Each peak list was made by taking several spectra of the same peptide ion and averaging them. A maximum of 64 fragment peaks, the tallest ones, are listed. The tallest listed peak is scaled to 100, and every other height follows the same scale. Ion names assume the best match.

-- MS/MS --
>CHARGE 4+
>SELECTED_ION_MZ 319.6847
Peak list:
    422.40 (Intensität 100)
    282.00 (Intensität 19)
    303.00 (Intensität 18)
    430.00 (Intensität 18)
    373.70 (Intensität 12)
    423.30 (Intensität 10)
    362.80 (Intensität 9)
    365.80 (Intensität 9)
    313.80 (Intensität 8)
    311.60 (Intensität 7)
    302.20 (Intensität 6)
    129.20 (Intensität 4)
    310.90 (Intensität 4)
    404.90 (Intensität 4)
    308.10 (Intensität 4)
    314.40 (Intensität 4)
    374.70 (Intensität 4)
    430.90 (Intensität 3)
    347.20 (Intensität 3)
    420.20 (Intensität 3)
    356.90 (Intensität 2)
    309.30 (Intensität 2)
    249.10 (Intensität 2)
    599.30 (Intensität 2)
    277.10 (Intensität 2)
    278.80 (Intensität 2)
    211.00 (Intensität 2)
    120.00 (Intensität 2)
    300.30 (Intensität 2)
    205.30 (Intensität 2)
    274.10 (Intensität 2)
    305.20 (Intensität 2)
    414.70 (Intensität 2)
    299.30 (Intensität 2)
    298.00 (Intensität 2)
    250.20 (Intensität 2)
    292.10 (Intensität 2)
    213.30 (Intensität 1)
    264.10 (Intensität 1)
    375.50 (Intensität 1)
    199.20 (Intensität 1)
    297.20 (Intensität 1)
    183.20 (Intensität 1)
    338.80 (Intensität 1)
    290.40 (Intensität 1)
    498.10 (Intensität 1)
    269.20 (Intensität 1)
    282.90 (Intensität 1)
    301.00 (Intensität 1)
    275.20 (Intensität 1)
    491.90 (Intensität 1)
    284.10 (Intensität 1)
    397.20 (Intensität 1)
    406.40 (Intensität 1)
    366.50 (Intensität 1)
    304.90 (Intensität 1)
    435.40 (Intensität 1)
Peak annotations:
303.00,y2
422.40,y7^2
Best match: HVVPNEVVVQR
Estimated confidence: 0.60
Lower-ranked matches: -

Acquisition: This sample is of Homo sapiens origin. The fragmentation method was CID. Fragment m/z values are accurate only to about 0.5.